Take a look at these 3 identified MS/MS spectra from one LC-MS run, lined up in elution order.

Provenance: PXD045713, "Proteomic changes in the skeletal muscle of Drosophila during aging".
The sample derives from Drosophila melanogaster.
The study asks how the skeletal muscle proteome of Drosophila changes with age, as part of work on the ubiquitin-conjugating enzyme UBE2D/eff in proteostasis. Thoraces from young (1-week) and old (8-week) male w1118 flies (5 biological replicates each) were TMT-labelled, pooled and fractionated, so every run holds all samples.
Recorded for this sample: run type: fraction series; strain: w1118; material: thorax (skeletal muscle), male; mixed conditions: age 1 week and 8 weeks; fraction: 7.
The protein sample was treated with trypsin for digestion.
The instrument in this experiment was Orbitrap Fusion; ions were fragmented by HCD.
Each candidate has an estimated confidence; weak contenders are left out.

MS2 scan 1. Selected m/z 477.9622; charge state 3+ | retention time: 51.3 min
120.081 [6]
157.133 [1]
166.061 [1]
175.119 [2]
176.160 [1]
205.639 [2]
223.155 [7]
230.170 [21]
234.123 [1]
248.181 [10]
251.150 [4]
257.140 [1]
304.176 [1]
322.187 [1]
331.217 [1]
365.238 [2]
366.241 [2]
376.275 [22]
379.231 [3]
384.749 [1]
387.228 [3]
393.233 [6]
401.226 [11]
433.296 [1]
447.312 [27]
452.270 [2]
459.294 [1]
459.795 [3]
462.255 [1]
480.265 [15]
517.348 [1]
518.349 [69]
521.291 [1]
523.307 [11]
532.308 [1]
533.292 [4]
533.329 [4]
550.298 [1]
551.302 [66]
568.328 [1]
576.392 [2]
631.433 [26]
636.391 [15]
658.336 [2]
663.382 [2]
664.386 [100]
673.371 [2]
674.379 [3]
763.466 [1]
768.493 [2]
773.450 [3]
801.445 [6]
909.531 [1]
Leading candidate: (tmt)-YSALHIAAK(tmt) (prob. 99%)
Elemental formula: C61[13C]8H112N14[15N]2O16
Backbone bonds with an ion: 8 of 8
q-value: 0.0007
Protein match: Ankyrin (Ank, Q24241)
Measured neutral mass: 1430.865 Da
Marked peaks: b4 664.386, y3 518.349, b3 551.302, y2 447.312, y4 631.433, y1 376.275, intact tag 230.170, a4 636.391, b2 480.265, a3 523.307, b5^2 401.226, int(LH-CO) 223.155, b5 801.445, b1 393.233, b3-H2O 533.292, int(LH) 251.150, a5 773.450, a2 452.270, a1 365.238, y5 768.493, b2-H2O 462.255, y5^2 384.749, int(ALH) 322.187

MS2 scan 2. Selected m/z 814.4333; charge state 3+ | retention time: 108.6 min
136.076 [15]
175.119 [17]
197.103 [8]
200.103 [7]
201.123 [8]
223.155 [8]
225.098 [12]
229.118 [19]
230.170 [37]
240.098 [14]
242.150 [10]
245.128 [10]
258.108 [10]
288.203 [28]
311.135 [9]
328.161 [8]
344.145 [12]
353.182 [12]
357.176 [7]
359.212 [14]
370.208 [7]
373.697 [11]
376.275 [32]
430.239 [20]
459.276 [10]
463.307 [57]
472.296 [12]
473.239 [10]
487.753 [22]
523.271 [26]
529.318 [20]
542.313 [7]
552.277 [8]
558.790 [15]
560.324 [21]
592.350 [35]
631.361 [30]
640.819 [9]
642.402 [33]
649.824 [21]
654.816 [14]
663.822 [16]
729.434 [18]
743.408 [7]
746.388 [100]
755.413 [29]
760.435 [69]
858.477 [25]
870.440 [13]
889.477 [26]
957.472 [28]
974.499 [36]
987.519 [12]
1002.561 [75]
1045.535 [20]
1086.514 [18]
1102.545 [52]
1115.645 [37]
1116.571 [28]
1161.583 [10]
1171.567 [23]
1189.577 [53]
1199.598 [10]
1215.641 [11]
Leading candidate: (tmt)-ELGLSEEDSHIIEPFVELR (prob. 99%)
Elemental formula: C106[13C]4H174N25[15N]O36
Backbone bonds with an ion: 15 of 18
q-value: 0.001
Protein match: Neuropathy target esterase sws (sws, Q9U969)
Measured neutral mass: 2440.278 Da
Marked peaks: y8 1002.561, y6 760.435, b9 1189.577, b8 1102.545, y9 1115.645, intact tag 230.170, b4 642.402, y2 288.203, y7 889.477, b6 858.477, b9-H2O 1171.567, b3 529.318, b5 729.434, y1 175.119, b10^2 663.822, b1 359.212, b10-H2O^2 654.816, b2 472.296, b7 987.519, int(EPFV) 473.239, a9 1161.583, y6-NH3 743.408

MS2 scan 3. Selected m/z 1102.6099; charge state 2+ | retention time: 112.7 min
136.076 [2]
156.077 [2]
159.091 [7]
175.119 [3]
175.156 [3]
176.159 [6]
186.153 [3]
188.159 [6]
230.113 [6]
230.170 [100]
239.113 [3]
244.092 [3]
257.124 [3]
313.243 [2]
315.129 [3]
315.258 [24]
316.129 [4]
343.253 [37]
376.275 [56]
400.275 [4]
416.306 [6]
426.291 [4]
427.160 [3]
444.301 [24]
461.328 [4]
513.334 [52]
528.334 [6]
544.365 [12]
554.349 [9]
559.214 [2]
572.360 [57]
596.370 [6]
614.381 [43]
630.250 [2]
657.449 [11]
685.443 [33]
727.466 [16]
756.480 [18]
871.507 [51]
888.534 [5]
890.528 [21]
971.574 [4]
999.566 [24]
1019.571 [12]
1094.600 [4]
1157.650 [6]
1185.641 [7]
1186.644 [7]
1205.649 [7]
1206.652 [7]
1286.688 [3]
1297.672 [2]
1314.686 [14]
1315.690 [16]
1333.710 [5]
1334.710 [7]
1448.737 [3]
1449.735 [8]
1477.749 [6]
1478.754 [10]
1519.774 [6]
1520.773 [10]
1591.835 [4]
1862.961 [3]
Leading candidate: (tmt)-LTQIADQWEYLTHK(tmt) (prob. 99%)
Elemental formula: C96[13C]8H160N22[15N]2O28
Backbone bonds with an ion: 13 of 13
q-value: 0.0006
Protein match: Spectrin alpha chain (alpha-Spec, P13395)
Measured neutral mass: 2203.205 Da
Marked peaks: intact tag 230.170, b3 572.360, y1 376.275, y2 513.334, b6 871.507, y3 614.381, b1 343.253, b4 685.443, a1 315.258, b7 999.566, b2 444.301, y5 890.528, b5 756.480, y4 727.466, y8-H2O 1315.690, b9 1314.686, a3 544.365, y6 1019.571, a4 657.449, y10 iso1 1520.773, b10 iso1 1478.754, b3-H2O 554.349, b8 iso1 1186.644, y8 iso1 1334.710, y7 iso1 1206.652, y7 1205.649, imm. W 159.091, b8 1185.641, b10 1477.749, int(TQ) 230.113, y10 1519.774, a2 416.306, a8 1157.650, y3-H2O 596.370, y8 1333.710, b2-H2O 426.291, a7 971.574, int(WE) 316.129, y9 1448.737, int(ADQ) 315.129, int(TH) 239.113, int(DQ) 244.092, a9 1286.688, imm. Y 136.076, int(DQWE) 559.214, b9-NH3 1297.672